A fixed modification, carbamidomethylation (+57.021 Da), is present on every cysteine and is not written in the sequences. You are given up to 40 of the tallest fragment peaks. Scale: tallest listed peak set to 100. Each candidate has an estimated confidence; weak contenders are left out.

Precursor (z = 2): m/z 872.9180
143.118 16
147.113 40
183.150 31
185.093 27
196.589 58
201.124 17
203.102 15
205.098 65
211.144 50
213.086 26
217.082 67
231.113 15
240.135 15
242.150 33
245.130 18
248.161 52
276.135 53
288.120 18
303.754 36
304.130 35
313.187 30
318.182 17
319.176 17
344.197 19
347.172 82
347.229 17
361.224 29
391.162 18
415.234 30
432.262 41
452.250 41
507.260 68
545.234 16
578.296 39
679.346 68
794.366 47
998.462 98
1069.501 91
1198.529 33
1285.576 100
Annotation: 147.113 is y1 +K, 248.161 is y2 +T, 347.229 is y3 +V, 507.260 is y4 +C, 578.296 is y5 +A, 679.346 is y6 +T, 794.366 is y7 +D, 998.462 is y9 +GF, 1069.501 is y10 +A, 1285.576 is y12 +SE, 347.172 is b4, 319.176 is a4, 201.124 is int LS, 205.098 is int FG, 217.082 is int SE, 276.135 is int AFG, 288.120 is int SEA, 318.182 is int FGL, 391.162 is int AGFD
Hits:
#1 AAFGLSEAGFDTACVTK | confident
PTMs: only the fixed ones
Mass error: +4.4 ppm
Share of listed intensity explained: 61%
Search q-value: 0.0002
From protein: Succinate dehydrogenase [ubiquinone] flavoprotein subunit, mitochondrial (SDHA, A0A3Q2LMT8)
Taxon: Equus caballus

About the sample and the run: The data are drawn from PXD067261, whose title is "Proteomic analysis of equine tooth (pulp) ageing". Biological source: Equus caballus. Sample conditions: material: dental pulp of cheek tooth; extract: guanidine hydrochloride extract. Proteolytic enzyme: trypsin. Instrument: Q Exactive HF.